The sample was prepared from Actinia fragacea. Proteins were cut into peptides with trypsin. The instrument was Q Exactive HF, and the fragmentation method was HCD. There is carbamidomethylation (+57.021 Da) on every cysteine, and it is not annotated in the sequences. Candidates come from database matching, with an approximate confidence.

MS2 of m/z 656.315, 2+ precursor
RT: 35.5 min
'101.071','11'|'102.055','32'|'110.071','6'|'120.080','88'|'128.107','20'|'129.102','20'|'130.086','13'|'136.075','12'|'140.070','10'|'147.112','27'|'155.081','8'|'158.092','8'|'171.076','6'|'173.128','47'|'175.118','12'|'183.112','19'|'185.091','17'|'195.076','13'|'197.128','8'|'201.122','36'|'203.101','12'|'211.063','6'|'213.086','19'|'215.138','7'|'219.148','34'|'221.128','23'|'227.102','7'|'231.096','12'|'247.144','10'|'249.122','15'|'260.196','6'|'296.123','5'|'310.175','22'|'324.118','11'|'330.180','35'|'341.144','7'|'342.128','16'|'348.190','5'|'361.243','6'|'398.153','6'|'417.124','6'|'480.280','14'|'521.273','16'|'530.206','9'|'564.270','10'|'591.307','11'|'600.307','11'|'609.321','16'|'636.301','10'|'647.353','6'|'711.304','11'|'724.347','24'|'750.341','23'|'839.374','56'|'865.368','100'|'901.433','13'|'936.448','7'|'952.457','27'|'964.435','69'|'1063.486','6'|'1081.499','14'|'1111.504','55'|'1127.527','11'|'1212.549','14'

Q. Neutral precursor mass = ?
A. M = (m/z − 1.00728) × 2 = 1310.615 Da.

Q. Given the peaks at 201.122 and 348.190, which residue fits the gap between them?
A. The gap amounts to 147.068; the matching residue is phenylalanine (F) at residue mass 147.068.

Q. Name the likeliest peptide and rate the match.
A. VTFVDNDCTLK
Confidence: 99%

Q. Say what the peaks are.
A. [(147.112, "y1"), (260.196, "y2"), (361.243, "y3"), (521.273, "y4"), (636.301, "y5"), (750.341, "y6"), (865.368, "y7"), (964.435, "y8"), (1111.504, "y9"), (1212.549, "y10"), (201.122, "b2"), (348.190, "b3"), (129.102, "y1-H2O"), (130.086, "y1-NH3"), (183.112, "b2-H2O"), (330.180, "b3-H2O"), (173.128, "a2"), (197.128, "TL-H2O internal"), (215.138, "TL internal"), (219.148, "FV-CO internal"), (221.128, "TF-CO internal"), (247.144, "FV internal"), (249.122, "TF internal"), (120.080, "imm F")]

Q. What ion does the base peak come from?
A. The peak at m/z 865.368 is the ion y7, which here means the last 7 residues (DNDCTLK), charge 1+.

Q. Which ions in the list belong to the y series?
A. y1, y2, y3, y4, y5, y6, y7, y8, y9 and y10.